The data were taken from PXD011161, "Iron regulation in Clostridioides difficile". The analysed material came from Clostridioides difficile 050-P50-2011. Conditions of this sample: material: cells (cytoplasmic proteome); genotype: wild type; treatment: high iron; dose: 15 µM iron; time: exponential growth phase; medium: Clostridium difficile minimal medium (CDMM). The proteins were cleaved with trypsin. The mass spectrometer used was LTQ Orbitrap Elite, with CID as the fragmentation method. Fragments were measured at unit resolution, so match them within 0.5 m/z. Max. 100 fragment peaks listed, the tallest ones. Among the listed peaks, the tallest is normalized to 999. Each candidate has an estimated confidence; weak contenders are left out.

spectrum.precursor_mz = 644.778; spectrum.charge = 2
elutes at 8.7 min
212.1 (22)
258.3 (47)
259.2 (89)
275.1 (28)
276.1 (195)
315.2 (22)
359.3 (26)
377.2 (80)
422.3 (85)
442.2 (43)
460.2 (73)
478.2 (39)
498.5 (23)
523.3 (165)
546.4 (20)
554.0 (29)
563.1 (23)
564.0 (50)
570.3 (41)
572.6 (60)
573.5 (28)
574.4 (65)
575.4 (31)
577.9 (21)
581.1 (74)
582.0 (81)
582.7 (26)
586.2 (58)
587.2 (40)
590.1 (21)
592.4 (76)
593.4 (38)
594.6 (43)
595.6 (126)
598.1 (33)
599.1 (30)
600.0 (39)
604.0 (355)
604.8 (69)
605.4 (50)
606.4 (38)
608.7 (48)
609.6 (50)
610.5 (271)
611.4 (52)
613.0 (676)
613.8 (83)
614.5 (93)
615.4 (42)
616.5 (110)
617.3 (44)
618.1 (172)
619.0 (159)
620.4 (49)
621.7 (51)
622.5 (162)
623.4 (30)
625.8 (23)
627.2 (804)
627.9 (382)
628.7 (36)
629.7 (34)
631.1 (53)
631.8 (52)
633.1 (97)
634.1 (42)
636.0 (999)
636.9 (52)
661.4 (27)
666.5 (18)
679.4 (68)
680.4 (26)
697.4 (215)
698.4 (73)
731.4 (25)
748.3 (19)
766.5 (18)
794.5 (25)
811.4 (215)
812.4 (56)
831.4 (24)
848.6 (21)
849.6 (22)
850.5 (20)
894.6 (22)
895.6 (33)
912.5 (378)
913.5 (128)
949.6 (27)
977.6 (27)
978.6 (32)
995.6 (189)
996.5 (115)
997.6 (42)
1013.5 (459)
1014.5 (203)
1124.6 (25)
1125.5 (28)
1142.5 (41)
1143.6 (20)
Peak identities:
422.3  y3+
523.3  y4+
610.5  y5+
697.4  y6+
811.4  y7+
912.5  y8+
1013.5  y9+
276.1  b2+
377.2  b3+
478.2  b4+
766.5  b7+
1142.5  b10+
894.6  y8-H2O+
259.2  b2-NH3+
359.3  b3-H2O+
460.2  b4-H2O+
661.4  b6-H2O+
748.3  b7-H2O+
1125.5  b10-NH3+
636.0  p-H2O++
611.4  y5+ 13C
698.4  y6+ 13C
812.4  y7+ 13C
913.5  y8+ 13C
1143.6  b10+ 13C
Call: M(+15.99)QTTNSSTM(+15.99)QK
ID confidence: 99%
Lower-ranked matches: -
Modifications: oxidation on M1 and oxidation on M9
Monoisotopic mass: 1287.5435 Da
Matched intensity: 38%
Bonds covered: 8 of 10
Measured neutral mass: 1287.541 Da
Order taken from the database: M1-Q2, M9-Q10